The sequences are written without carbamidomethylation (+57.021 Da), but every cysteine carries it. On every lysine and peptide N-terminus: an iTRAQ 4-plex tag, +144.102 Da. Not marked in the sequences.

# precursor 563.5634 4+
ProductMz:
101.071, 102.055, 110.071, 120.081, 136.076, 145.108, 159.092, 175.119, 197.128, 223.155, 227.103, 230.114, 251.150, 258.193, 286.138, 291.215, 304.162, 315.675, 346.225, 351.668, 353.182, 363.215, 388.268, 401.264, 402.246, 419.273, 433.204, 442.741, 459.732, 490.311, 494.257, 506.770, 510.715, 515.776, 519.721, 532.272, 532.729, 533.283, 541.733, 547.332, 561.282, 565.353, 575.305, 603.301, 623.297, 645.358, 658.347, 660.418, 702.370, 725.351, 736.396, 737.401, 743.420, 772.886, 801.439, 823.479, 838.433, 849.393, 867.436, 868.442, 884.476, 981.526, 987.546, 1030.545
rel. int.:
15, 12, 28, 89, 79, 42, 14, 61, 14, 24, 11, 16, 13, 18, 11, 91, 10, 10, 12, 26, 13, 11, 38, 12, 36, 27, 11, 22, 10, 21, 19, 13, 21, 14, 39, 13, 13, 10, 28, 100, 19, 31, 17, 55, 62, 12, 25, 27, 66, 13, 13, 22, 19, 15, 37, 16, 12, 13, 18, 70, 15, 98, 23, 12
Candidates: {"HTGYVVTQLDGLYLGAQK": "99%"}
Error: -0.3 ppm | Backbone bonds with an ion: 11 of 17 | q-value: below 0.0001 | Protein: Phospholipase B-like 1 (Plbd1, Q8VCI0) | Location: 162-179 | Order not shown by the fragments: H1-Y4, T7-Q8, L9-G11
Fragment annotation:
101.071 → imm. Q
110.071 → imm. H
136.076 → imm. Y
145.108 → whole tag
286.138 → internal-LDG
291.215 → y1
401.264 → y2-H2O
402.246 → y2-NH3
419.273 → y2
442.741 → b7-H2O(2+)
490.311 → y3
506.770 → b8-H2O(2+)
515.776 → b8(2+)
547.332 → y4
575.305 → a4
603.301 → b4
658.347 → b11(2+)
660.418 → y5
702.370 → b5
801.439 → b6
823.479 → y6
884.476 → b7-H2O
1030.545 → b8

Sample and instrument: The sample was taken from Mus musculus. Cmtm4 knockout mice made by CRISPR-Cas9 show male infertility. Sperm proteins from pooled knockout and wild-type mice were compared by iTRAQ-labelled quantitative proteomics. Recorded for this sample: material: sperm; itraq mix: Cmtm4 knockout and wild type. enzyme=trypsin. Instrument | Q Exactive.